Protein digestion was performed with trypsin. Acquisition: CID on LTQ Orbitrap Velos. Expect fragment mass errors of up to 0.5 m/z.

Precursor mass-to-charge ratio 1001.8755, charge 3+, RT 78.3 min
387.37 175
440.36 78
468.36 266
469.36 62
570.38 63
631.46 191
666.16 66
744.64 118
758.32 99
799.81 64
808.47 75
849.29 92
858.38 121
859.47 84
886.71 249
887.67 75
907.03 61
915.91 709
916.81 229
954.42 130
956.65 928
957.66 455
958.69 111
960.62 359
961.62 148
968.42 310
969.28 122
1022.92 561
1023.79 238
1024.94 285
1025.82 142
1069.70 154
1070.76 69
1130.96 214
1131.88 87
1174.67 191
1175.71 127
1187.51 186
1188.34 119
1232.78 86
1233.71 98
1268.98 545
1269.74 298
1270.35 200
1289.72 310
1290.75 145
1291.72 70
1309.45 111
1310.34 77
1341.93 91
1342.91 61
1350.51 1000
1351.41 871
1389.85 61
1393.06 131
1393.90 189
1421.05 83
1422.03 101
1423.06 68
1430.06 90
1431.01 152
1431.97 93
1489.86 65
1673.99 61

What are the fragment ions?
387.37 [y3], 956.65 [y8], 1069.70 [y9], 1232.78 [y10], 1289.72 [y11], 1489.86 [y13], 1673.99 [y15], 915.91 [y16^2+], 1022.92 [y18^2+], 1130.96 [y20^2+], 1268.98 [y22^2+], 468.36 [b1], 631.46 [b2], 744.64 [b3], 960.62 [b5], 1174.67 [b7], 666.16 [b8^2+], 808.47 [b11^2+], 858.38 [b12^2+], 886.71 [b13^2+], 968.42 [b14^2+], 1024.94 [b15^2+], 1309.45 [b20^2+], 849.29 [b12-H2O^2+], 440.36 [a1], 758.32 [b10^2+ or y6], 1187.51 [y21^2+ or b18^2+], 469.36 [b1 isotope], 957.66 [y8 isotope], 961.62 [b5 isotope], 1070.76 [y9 isotope], 1175.71 [b7 isotope], 1290.75 [y11 isotope]

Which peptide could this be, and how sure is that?
(+304.21)-YYLTDVDRIATVGYLPTQQDVLR, probability 99%